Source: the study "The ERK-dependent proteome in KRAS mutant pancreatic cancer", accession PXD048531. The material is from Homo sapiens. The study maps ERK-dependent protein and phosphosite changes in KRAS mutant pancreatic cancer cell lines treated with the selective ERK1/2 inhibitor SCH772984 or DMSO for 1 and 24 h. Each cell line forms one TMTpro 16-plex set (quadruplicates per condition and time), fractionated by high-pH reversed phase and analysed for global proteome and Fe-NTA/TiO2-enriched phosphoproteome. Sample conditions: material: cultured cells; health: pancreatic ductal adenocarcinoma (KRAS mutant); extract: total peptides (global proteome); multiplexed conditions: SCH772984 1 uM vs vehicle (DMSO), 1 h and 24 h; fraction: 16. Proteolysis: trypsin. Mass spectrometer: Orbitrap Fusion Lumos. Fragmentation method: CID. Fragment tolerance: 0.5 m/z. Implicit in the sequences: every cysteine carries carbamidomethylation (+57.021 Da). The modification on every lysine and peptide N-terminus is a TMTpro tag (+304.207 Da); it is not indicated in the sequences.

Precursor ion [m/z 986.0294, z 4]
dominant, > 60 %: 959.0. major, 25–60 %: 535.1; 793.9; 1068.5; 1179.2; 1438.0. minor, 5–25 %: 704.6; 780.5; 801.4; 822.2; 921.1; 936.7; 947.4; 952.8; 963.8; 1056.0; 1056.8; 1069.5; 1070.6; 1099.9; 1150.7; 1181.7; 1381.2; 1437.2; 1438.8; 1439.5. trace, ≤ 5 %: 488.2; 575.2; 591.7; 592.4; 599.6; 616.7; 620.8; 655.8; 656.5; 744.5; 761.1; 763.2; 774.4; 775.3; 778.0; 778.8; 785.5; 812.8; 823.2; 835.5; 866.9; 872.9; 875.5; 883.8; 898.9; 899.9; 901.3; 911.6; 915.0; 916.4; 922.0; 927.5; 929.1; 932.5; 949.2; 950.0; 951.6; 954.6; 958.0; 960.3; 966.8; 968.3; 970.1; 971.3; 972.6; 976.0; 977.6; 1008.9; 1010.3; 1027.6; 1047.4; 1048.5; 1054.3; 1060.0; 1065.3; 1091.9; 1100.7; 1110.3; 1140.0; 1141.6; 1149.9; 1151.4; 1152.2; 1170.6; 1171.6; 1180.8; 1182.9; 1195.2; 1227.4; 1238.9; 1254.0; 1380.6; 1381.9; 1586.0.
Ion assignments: {"1068.5": "y(11)", "535.1": "y(11)^2+", "1181.7": "y(12) +I", "793.9": "y(16)^2+", "822.2": "y(17)^2+ +G", "916.4": "y(19)^2+ +ST", "959.0": "b(7)", "1099.9": "b(18)^2+", "1381.2": "b(24)^2+", "1437.2": "b(25)^2+ +I", "1069.5": "y(11) isotope"}
Likeliest peptide: TPLLGDGPR[Dimethyl]APFNQEGQSTGPPPLIPGLGQQGAQGR
Certainty: 60%
Neutral mass: 3940.088 Da